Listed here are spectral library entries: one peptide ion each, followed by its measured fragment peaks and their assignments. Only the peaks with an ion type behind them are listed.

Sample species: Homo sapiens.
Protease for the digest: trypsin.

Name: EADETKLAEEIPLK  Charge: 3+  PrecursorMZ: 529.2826
```
357.249, 1000 y3
129.102, 693 y1-H2O
147.113, 309 y1
799.454, 282 y7
173.092, 227 a2
183.076, 224 b2-H2O
728.422, 213 y6
912.537, 175 y8
470.334, 158 y4
599.375, 155 y5
769.367, 134 b7-H2O
298.102, 127 b3-H2O
130.086, 126 y1-NH3
260.197, 100 y2
201.087, 92 b2
571.343, 72 y10++
626.856, 62 y11-H2O++
710.409, 51 y6-H2O
684.377, 51 y12-H2O++
330.128, 48 int AEE
339.238, 46 y3-H2O
346.123, 40 int DET
427.147, 37 b4-H2O
840.411, 35 b8-H2O
328.114, 34 int DET-H2O
179.128, 33 y3++
```
Match confidence: confident

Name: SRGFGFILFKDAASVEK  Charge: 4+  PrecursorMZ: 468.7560
```
652.319, 1000 b6
129.102, 759 y1-H2O
719.357, 535 y7
624.325, 489 a6
505.252, 398 b5
233.164, 333 int FI-CO
847.452, 299 y8
554.305, 290 y10++
497.763, 268 y9++
462.256, 229 y4
258.144, 207 y2-H2O
424.228, 201 y8++
147.113, 201 y1
765.403, 193 b7
737.409, 158 a7
604.328, 158 y6
994.526, 122 y9
276.156, 109 y2
391.195, 103 int FKD
130.086, 101 y1-NH3
199.181, 97 int IL-CO
533.290, 88 y5
610.842, 85 y11++
701.348, 82 y7-H2O
448.229, 80 b4
177.102, 80 int GF-CO
477.255, 78 a5
415.717, 73 y8-NH3++
261.159, 69 int FI
878.481, 62 b8
227.175, 61 int IL
159.113, 60 int SV-CO
420.234, 59 a4
375.222, 55 y3
205.097, 53 int GF
227.114, 40 b2-NH3
634.843, 36 b11++
829.437, 34 y8-H2O
386.205, 30 int KDAA
326.664, 28 b6++
504.283, 28 int LFKD
545.295, 27 y10-H2O++
317.660, 26 b6-H2O++
670.866, 26 b12++ M+1
670.363, 26 b12++
187.106, 18 int SV
```
Match confidence: confident

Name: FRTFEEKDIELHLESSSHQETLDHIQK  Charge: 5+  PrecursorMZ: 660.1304
```
681.335, 1000 b5
810.377, 557 b6
656.725, 470 p-NH3^5
258.143, 428 y2-NH3
275.170, 390 y2
854.470, 386 y7
525.314, 381 y4
876.433, 372 y15++
983.527, 332 y8
924.786, 328 b23+++
773.389, 311 b12++
257.161, 297 y2-H2O
527.254, 288 b8++
755.874, 288 y13++ M+1
755.371, 285 y13++
704.865, 269 b11++
515.929, 265 b12+++
547.782, 219 y9-NH3++
819.887, 217 y14++
630.304, 194 y16+++
596.636, 168 b14+++
547.285, 163 y9-H2O++
1094.535, 161 y9-NH3
1024.991, 151 b17++
552.291, 150 b4
583.794, 144 b9++
746.371, 137 y13-H2O++
1016.493, 124 b17-NH3++
1111.558, 117 y9
388.258, 111 y3
867.436, 105 y15-H2O++
```
Match confidence: confident

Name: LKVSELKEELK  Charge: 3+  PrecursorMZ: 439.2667
```
129.102, 1000 y1-H2O
537.807, 171 y9++
147.113, 141 y1
260.197, 101 y2
130.087, 99 y1-NH3
488.272, 95 y8++
601.853, 93 y10++
975.534, 79 y8
242.186, 71 b2
380.235, 58 y6++
646.373, 57 y5
518.285, 52 y4
500.270, 52 y4-H2O
102.055, 34 imm E
888.494, 31 y7
1074.596, 28 y9
316.150, 28 int VSE
759.459, 26 y6
435.749, 26 y7-H2O++
298.140, 25 int VSE-H2O
557.328, 22 b5
528.800, 21 b9++
593.339, 19 y10-NH3++
341.254, 17 b3
371.229, 17 y3-H2O
444.248, 16 int KVSE
225.160, 15 b2-NH3
330.168, 13 int SEL
401.905, 12 y10+++ M+1
401.572, 12 y10+++
```
Match confidence: confident